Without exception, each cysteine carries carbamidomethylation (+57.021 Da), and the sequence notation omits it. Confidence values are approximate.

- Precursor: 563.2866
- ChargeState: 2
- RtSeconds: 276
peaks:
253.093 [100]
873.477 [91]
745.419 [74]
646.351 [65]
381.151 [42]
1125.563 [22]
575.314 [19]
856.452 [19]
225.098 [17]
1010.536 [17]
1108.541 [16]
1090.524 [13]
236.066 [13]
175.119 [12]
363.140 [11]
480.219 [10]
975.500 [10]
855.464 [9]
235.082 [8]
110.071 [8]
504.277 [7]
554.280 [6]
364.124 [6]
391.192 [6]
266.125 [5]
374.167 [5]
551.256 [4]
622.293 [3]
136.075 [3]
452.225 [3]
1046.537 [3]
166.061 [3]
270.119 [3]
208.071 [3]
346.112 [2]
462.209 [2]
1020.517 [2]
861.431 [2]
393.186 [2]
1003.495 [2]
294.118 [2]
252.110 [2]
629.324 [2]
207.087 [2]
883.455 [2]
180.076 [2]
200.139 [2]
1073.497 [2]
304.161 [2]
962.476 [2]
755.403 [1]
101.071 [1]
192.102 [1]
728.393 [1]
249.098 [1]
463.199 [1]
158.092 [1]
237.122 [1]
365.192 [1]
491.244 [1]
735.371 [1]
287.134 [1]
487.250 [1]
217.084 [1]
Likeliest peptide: DHQVAALSER
Confidence in the match: 0.99
Competing matches: n/a
Modifications: none
Molecular formula: C46H76N16O17
Calculated mass: 1124.5574 Da
Share of listed intensity explained: 86%
Backbone bonds with an ion: 9 of 9
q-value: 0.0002
Neutral mass: 1124.559 Da
Residues whose order the peaks leave open: none
Fragment annotation: 101.071 is imm(Q), 110.071 is imm(H), 158.092 is y_1-NH3, 175.119 is y_1, 217.084 is internal SE, 225.098 is a_2, 235.082 is b_2-H2O, 253.093 is b_2, 266.125 is internal HQ, 287.134 is y_2-NH3, 304.161 is y_2, 363.140 is b_3-H2O, 364.124 is b_3-NH3, 365.192 is internal HQV, 374.167 is y_3-NH3, 381.151 is b_3, 391.192 is y_3, 452.225 is a_4, 462.209 is b_4-H2O, 480.219 is b_4, 487.250 is y_4-NH3, 504.277 is y_4, 551.256 is b_5, 554.280 is prec-H2O²⁺, 575.314 is y_5, 622.293 is b_6, 629.324 is y_6-NH3, 646.351 is y_6, 728.393 is y_7-NH3, 735.371 is b_7, 745.419 is y_7, 855.464 is y_8-H2O, 856.452 is y_8-NH3, 873.477 is y_8, 1010.536 is y_9, 1125.563 is prec

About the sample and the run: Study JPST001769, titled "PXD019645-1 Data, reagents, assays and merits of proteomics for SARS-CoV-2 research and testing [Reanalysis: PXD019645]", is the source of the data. For digestion, trypsin was used. Analysis was carried out on Orbitrap Fusion Lumos.